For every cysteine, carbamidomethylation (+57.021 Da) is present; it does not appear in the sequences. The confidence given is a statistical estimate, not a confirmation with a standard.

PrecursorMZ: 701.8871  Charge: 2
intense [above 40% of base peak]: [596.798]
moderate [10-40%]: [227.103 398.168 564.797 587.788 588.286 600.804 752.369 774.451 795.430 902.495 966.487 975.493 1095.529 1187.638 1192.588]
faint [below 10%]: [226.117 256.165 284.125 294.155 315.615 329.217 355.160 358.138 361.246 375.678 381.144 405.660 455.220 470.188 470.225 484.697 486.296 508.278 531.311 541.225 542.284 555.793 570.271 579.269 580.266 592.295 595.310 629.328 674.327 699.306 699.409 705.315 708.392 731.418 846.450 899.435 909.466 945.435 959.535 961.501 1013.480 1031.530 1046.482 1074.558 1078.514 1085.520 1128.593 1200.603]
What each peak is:
| m/z | ion |
|---|---|
| 774.451 | y6 |
| 902.495 | y7 |
| 959.535 | y8 |
| 1074.558 | y9 |
| 1187.638 | y10 |
| 329.217 | b3 |
| 629.328 | b6 |
Interpretation: SKLDGQPELFIR
Probability: 0.90
Precursor mass error: -1.4 ppm
Intensity explained: 13%
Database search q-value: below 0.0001
Order not fixed by the main ion series: S1-K2, P7-R12

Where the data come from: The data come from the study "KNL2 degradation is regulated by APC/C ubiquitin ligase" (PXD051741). The sample was taken from Arabidopsis thaliana. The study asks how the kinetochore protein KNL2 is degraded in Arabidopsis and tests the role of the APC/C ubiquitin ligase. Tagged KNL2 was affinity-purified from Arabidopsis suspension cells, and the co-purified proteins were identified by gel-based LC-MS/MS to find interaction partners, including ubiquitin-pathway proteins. Digest: trypsin. The mass spectrometer used for acquisition was maXis.